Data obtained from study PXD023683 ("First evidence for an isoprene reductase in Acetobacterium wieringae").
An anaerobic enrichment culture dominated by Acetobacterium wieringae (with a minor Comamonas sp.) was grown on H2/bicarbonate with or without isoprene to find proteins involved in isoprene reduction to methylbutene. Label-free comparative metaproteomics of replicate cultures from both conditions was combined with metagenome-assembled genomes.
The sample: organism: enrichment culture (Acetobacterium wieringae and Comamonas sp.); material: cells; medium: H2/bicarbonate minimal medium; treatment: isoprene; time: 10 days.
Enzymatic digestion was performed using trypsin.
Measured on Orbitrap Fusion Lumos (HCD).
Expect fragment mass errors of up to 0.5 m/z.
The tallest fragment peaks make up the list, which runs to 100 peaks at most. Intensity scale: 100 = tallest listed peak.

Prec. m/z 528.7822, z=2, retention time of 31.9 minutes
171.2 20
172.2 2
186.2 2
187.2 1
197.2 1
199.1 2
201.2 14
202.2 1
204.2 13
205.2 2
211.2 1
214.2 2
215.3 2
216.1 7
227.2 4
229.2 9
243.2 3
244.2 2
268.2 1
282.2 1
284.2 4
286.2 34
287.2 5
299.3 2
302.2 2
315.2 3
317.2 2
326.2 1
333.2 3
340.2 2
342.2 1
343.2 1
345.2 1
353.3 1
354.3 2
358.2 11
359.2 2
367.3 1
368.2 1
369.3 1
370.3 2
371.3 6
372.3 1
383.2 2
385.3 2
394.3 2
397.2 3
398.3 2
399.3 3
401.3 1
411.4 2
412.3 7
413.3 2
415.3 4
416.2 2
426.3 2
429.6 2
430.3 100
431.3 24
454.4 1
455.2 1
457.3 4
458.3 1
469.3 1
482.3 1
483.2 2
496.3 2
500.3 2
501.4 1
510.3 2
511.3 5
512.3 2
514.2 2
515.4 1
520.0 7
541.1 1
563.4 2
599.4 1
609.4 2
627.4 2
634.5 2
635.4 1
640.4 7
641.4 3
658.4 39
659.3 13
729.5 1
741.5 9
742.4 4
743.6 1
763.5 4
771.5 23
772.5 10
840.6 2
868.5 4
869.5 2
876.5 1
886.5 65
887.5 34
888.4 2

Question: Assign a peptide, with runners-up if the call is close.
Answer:
1. GIDLEVPEGK (confidence 0.99)

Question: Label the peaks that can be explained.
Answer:
| m/z | ion |
|---|---|
| 430.3 | y4 |
| 886.5 | y8 |
| 658.4 | y6 |
| 286.2 | b3 |
| 887.5 | y8 iso1 |
| 431.3 | y4 iso1 |
| 771.5 | y7 |
| 171.2 | b2 |
| 659.3 | y6 iso1 |
| 204.2 | y2 |
| 772.5 | y7 iso1 |
| 640.4 | y6-H2O |
| 412.3 | y4-H2O |
| 371.3 | a4 |
| 511.3 | y5-H2O |
| 868.5 | y8-H2O |
| 399.3 | b4 |
| 315.2 | y3-H2O |
| 333.2 | y3 |
| 510.3 | b5-H2O |

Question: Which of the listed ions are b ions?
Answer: b2, b3 and b4.

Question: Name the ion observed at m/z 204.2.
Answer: Peak m/z 204.2 -> y2: the last 2 residues (GK), charge 1+.